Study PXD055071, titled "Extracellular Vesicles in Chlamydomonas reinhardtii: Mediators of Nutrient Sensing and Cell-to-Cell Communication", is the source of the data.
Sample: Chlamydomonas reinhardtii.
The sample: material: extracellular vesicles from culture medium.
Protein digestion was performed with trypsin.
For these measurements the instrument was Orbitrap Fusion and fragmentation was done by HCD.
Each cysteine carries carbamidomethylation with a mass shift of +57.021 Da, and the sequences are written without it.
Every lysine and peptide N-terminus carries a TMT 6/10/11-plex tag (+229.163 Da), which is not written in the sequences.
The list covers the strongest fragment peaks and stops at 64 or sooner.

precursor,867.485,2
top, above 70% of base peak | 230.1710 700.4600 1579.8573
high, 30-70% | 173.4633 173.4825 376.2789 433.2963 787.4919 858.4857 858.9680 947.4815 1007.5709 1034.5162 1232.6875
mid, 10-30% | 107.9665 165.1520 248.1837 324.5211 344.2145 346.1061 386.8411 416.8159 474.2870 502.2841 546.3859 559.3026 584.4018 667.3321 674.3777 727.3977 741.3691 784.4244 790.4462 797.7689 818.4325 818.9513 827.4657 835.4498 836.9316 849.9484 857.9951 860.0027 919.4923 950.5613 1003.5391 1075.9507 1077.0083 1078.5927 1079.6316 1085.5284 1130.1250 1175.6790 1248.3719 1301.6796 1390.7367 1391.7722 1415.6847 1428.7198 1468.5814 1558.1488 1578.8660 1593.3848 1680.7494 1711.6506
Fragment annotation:
376.2789 → y1
433.2963 → y2
546.3859 → y3
700.4600 → y5
787.4919 → y6
950.5613 → y7
1007.5709 → y8
1175.6790 → y10
1232.6875 → y11
1390.7367 → y13
344.2145 → b1
502.2841 → b3
559.3026 → b4
727.3977 → b6
784.4244 → b7
947.4815 → b8
1034.5162 → b9
1301.6796 → b12
474.2870 → a3
919.4923 → a8
858.4857 → precursor-H2O 2+
858.9680 → precursor-NH3 2+
230.1710 → whole tag
Peptide candidates:
#1 NGTGPAGYSPGIGK	very strong, 99%
Molecular formula: C71[13C]8H126N18[15N]2O23
Calculated mass: 1732.9514 Da
Backbone bonds with an ion: 10 of 13
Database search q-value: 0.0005
Protein match: Chlorophyll a-b binding protein, chloroplastic (lhcb5, Q9FEK6)
Location: 185-198
Species: Chlamydomonas reinhardtii
Observed mass: 1732.955 Da
Residues whose order the peaks leave open: G2-T3, P5-A6, P10-G11